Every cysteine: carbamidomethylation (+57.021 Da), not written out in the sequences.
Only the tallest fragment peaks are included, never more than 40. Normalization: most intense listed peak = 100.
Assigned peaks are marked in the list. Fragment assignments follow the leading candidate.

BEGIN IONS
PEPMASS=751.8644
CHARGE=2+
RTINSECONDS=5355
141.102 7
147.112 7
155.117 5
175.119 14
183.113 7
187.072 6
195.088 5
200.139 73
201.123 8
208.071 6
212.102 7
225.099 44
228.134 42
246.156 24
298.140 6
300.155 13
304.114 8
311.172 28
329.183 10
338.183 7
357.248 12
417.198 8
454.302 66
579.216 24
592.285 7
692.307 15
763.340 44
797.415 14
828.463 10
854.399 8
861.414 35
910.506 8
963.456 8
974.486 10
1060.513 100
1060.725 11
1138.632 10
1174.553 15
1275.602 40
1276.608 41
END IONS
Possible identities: unknown
Neutral mass: 1501.714 Da

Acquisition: Cleavage enzyme: trypsin. Fragmentation | HCD.